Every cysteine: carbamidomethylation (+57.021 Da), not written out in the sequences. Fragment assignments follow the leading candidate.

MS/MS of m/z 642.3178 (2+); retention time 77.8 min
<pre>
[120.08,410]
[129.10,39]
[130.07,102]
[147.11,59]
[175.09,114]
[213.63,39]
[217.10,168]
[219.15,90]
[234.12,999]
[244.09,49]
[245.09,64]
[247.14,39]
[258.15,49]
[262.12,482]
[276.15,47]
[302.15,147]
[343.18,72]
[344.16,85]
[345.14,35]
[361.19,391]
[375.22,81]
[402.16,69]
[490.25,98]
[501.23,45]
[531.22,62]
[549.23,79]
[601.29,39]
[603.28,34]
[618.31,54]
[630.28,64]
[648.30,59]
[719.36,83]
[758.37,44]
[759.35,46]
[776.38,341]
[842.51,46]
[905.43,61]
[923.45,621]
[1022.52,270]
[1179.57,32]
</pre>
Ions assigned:
y1 +K	147.11
y2 +E	276.15
y3 +V	375.22
y4 +D	490.25
y5 +Q	618.31
y6 +T	719.36
y7 +G	776.38
y8 +F	923.45
y9 +V	1022.52
b2 +NF	262.12
b3 +V	361.19
y1-H2O	129.10
y2-H2O	258.15
y5-NH3	601.29
y7-H2O	758.37
y7-NH3	759.35
y8-H2O	905.43
b2-NH3	245.09
b3-H2O	343.18
b3-NH3	344.16
a2	234.12
internal-FV-CO	219.15
internal-QD	244.09
internal-FV	247.14
internal-TQD	345.14
internal-GTQD	402.16
immonium F	120.08
Putative IDs:
1. NFVFGTQDVEK, probability 0.99
PTMs: none | Elemental formula: C58H86N14O19 | Calculated monoisotopic mass: 1282.6194 Da | Precursor mass error: +1.3 ppm | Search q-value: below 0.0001 | Protein match: Na(+)/H(+) antiporter NhaA (nhaA, A0AAI8QFT5) | Precursor neutral mass: 1282.621 Da | Stretches of unproven order: N1-F2

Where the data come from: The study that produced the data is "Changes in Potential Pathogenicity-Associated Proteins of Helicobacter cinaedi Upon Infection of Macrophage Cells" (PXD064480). The sample under study is from Helicobacter cinaedi CCUG 18818 = ATCC BAA-847. Protease used: trypsin. MS used: Q Exactive HF.